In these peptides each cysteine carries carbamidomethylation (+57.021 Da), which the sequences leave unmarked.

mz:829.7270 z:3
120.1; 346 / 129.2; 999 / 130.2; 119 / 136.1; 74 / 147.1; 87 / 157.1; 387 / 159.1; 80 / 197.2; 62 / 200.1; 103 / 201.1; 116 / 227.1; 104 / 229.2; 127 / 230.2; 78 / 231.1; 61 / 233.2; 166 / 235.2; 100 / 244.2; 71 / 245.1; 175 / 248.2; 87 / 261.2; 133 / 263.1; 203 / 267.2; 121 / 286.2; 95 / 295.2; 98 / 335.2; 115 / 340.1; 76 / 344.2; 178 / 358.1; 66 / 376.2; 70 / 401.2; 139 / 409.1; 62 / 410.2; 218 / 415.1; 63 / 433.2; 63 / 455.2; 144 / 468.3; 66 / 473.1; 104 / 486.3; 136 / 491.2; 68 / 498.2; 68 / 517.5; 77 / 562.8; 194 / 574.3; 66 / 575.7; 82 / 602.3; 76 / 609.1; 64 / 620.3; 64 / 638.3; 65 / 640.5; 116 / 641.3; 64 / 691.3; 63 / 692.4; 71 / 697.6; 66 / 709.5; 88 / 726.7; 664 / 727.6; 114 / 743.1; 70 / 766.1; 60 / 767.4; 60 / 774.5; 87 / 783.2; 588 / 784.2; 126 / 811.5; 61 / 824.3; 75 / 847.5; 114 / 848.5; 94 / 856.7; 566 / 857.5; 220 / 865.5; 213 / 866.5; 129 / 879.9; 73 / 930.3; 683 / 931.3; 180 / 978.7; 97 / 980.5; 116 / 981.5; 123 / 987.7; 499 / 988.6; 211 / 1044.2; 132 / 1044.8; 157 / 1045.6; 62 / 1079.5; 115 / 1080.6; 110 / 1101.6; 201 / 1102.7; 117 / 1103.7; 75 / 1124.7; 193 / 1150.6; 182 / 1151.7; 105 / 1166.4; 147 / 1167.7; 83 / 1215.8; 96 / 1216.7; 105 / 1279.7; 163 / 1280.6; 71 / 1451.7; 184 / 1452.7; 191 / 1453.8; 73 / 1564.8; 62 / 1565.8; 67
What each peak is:
- y1 +K, 147.1
- y2 +T, 248.2
- y3 +S, 335.2
- y4 +Y, 498.2
- y6 +PN, 709.5
- y7 +R, 865.5
- y7^2+, 433.2
- y8 +D, 980.5
- y9 +V, 1079.5
- y10 +A, 1150.6
- y11 +E, 1279.7
- y11^2+, 640.5
- y13 +GD, 1451.7
- y13^2+, 726.7
- y14 +I, 1564.8
- y14^2+, 783.2
- y15^2+ +F, 856.7
- y16^2+ +F, 930.3
- y17^2+ +D, 987.7
- y18^2+ +L, 1044.2
- y19^2+ +D, 1101.6
- y20^2+ +E, 1166.4
- y21^2+ +V, 1215.8
- b2 +GV, 157.1
- b3 +E, 286.2
- b4 +D, 401.2
- b4^2+, 201.1
- y6-H2O, 691.3
- y6-NH3, 692.4
- y17-H2O^2+, 978.7
- a5, 486.3
- a2 or y1-H2O, 129.2
- y15-H2O^2+ or y7-H2O, 847.5
- F immonium, 120.1
- Y immonium, 136.1
- y7 iso1, 866.5
- y10 iso1, 1151.7
- y11 iso1, 1280.6
- y13 iso1, 1452.7
- y14 iso1, 1565.8
Peptide call: GVEDLDFFIGDEAVDRPNYSTK
Certainty: confident, 99%
Other contenders: -
Chemical formula: C110H163N27O39
Theoretical neutral mass: 2486.1601 Da
Explained intensity: 57%
Bonds covered: 19 of 21
Measured neutral mass: 2486.159 Da
Order taken from the database: G10-D11, P17-N18

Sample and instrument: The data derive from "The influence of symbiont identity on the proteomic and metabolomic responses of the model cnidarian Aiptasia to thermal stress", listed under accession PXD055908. The material is from Exaiptasia diaphana. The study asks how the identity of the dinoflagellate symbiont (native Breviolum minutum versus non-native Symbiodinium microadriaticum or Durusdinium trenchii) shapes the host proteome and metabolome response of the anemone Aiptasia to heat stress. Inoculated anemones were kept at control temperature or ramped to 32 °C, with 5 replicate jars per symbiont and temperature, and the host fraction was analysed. Conditions of this sample: material: host tissue fraction (symbionts removed). Proteins were digested with trypsin. Mass spectrometer: Orbitrap Fusion Lumos. Fragmentation method: HCD. Expect fragment mass errors of up to 0.5 m/z.